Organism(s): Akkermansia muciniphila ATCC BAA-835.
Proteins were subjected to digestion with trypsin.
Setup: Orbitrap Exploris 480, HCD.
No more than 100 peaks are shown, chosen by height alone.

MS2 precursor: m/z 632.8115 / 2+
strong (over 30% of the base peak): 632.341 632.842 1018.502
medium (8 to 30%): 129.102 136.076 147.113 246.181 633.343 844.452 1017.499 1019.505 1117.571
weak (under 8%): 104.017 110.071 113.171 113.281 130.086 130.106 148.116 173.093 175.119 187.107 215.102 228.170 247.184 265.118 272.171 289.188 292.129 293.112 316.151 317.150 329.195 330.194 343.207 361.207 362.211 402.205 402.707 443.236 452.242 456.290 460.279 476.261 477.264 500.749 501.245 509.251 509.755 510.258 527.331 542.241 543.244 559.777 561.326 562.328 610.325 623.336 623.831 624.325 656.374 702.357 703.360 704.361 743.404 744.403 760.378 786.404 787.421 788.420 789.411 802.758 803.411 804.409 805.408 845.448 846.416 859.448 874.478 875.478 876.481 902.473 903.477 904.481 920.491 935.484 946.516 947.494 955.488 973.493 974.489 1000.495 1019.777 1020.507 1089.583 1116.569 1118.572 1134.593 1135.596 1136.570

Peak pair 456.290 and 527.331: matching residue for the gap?
The peaks are 71.041 apart, matching alanine (A) with residue mass 71.037.

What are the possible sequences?
GAYETSEALAPR
Posterior probability: 99%

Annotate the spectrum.
136.076  immonium Y
175.119  y1
272.171  y2
292.129  b3
343.207  y3
456.290  y4
527.331  y5
559.777  y10-H2O(2+)
656.374  y6
743.404  y7
744.403  y7 13C
844.452  y8
845.448  y8 13C
955.488  y9-H2O
973.493  y9
974.489  y9 13C
Probable co-eluting peptide: ATRFPETVDVK, 2+, precursor 631.84. Ions: y1 147.113, b2 173.093, y2 246.181, b3 329.195, y3 361.207, y4 460.279, b4 476.261, y5 561.326, b6 702.357, y7 787.421, b8 902.473, b9 1017.499, b10 1116.569